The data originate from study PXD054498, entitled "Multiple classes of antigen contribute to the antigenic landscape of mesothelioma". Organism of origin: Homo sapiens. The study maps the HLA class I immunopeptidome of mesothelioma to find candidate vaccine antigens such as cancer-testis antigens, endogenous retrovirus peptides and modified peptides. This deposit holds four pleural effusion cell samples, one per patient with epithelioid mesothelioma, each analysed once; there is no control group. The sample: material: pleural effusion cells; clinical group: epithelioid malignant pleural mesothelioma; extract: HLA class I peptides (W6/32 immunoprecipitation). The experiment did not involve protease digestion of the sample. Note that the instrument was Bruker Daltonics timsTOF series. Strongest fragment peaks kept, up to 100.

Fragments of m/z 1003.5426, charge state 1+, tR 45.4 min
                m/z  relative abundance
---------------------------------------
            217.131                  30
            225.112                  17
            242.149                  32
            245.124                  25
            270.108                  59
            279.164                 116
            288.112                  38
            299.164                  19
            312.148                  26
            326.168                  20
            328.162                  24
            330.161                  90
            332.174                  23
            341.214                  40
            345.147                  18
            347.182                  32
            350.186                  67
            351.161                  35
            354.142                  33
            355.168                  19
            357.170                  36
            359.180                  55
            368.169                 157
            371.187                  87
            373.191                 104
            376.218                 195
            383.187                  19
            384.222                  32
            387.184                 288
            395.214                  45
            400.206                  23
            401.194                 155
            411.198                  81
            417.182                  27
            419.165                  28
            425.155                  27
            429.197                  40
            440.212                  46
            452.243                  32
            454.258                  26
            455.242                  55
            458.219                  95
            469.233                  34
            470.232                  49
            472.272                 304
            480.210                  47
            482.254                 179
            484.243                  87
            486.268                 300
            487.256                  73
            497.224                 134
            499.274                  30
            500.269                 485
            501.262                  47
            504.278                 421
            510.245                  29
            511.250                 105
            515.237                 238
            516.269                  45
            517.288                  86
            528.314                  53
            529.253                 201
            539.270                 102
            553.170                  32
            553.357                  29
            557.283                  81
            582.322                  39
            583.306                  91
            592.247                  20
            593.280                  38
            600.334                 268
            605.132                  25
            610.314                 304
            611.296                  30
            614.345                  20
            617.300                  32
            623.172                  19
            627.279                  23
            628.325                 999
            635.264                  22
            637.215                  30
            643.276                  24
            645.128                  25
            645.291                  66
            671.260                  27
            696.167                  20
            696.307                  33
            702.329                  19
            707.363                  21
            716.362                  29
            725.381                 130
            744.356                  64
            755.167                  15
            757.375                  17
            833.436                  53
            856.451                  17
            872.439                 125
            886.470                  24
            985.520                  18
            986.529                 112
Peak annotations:
ion	m/z
int PF-CO	217.131
int IQ	242.149
int PF	245.124
int ASE-H2O	270.108
y2	279.164
int ASE	288.112
int SEI-H2O	312.148
int SEI	330.161
int EIQ	371.187
y3	376.218
b4	387.184
int ASEI	401.194
int SEIQ	458.219
a5	472.272
b5-H2O	482.254
y4-H2O	486.268
y4-NH3	487.256
b5	500.269
y4	504.278
y5-NH3	600.334
b6-H2O	610.314
b6-NH3	611.296
b6	628.325
b7-H2O	707.363
b7	725.381
y7	833.436
b8	872.439
y8-H2O	886.470
parent-H2O	985.520
parent-NH3	986.529
Hits:
1) VASEIQPFL [0.95]
Modifications: none; Mass error: -3.3 ppm; Share of listed intensity explained: 60%; Bond coverage: 6 of 8; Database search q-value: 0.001; From protein: Desmoplakin (DSP, P15924); Location: 2004-2012; Observed mass: 1002.535 Da